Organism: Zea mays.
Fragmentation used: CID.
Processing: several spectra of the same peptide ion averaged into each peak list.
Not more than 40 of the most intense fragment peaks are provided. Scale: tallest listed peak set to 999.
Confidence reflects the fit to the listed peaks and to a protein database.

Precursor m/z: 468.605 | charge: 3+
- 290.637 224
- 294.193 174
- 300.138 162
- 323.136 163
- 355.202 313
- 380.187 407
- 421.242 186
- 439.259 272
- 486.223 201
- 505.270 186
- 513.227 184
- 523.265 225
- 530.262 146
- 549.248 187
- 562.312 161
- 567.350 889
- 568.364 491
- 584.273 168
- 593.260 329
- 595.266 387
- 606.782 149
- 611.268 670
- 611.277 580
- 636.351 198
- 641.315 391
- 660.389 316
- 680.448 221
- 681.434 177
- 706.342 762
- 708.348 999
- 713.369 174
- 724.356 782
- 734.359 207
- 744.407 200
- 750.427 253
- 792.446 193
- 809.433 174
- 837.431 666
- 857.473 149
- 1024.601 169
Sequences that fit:
1) ELHSGSLIVLAHK | fairly confident, 90%
Mods: none; Molecular formula: C63H106N18O18; Intensity explained: 45%
Labelled peaks: y3 (355.20) | y5 (567.35) | y6 (680.45) | y10 (1024.60) | b3 (380.19) | b6 (611.28) | b7 (724.36) | b8 (837.43) | b6-H2O (593.26) | b7-H2O (706.34) | a8 (809.43) | y5 13C (568.36)